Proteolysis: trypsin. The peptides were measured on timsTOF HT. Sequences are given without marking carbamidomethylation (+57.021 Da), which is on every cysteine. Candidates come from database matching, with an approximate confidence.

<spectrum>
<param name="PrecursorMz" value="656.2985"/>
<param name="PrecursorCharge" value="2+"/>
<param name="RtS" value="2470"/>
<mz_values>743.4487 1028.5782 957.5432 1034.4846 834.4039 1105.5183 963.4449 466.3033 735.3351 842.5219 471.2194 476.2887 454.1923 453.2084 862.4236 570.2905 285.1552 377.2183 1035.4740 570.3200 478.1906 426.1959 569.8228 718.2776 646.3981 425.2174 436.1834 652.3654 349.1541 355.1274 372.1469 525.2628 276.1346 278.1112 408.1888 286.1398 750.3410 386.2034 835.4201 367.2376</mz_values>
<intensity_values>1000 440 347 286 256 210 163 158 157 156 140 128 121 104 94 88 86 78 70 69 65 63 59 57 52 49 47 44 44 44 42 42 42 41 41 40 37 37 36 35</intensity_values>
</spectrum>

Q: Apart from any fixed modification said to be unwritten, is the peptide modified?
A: Yes, record carbamylation on the N-terminus.

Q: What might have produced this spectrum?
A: [+43.0058]-YAAEVNMDEVK - probable, 85%

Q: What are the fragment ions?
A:
278.1112  b2
349.1541  b3
478.1906  b4
735.3351  y6
834.4039  y7
963.4449  y8
1034.4846  y9
1105.5183  y10